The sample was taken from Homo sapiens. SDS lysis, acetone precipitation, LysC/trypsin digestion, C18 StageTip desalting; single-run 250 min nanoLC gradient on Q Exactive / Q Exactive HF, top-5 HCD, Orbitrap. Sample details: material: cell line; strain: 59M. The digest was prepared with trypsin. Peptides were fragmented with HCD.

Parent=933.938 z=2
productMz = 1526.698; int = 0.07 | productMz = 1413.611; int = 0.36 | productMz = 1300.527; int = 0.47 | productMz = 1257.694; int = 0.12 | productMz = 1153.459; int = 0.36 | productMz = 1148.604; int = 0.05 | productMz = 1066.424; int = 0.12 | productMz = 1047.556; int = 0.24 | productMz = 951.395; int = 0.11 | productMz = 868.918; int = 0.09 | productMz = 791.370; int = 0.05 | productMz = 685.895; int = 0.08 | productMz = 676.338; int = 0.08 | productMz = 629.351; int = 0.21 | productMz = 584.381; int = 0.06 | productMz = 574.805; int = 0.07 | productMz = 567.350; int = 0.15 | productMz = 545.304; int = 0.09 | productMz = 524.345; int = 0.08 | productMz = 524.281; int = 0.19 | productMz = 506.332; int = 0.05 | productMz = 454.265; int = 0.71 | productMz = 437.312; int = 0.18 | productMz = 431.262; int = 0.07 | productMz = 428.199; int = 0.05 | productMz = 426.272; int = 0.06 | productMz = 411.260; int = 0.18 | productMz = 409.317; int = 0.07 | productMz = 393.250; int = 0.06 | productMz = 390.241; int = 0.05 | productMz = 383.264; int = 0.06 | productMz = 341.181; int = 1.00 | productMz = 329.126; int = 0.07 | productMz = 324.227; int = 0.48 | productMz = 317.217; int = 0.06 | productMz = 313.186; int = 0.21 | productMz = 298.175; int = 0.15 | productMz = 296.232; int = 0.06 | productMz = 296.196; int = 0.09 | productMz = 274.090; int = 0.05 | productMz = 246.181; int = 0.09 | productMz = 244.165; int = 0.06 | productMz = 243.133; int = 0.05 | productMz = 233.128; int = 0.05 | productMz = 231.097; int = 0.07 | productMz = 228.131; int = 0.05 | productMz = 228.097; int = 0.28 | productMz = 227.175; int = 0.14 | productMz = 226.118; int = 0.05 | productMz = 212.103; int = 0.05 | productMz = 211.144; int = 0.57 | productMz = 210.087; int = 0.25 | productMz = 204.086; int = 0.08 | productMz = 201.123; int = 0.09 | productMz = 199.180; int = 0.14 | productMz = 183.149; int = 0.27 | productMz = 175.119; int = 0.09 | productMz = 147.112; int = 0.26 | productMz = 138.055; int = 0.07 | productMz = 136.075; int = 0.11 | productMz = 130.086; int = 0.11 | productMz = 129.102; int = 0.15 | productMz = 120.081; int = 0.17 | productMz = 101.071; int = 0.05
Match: (carb)-SPLIIFSDC(cam)DMNNAVK
Posterior probability: 99%
Monoisotopic mass: 1865.8652 Da
Explained intensity: 72%
Bonds covered: 15 of 15
Precursor neutral mass: 1865.861 Da
Fragment annotation:
immonium F 120.081
y1-H2O 129.102
y1-NH3 130.086
y1 147.112
int. PL-CO 183.149
int. LI-CO 199.180
b2-H2O 210.087
int. PL 211.144
int. LI 227.175
b2 228.097
y2 246.181
a3 313.186
y3 317.217
int. PLI 324.227
b3 341.181
a4 426.272
y4 431.262
int. PLII 437.312
b4 454.265
y5 545.304
b5 567.350
int. PLIIF 584.381
y6 676.338
y7 791.370
y15²⁺ 868.918
y8 951.395
y9 1066.424
y10 1153.459
y11 1300.527
y12 1413.611
y13 1526.698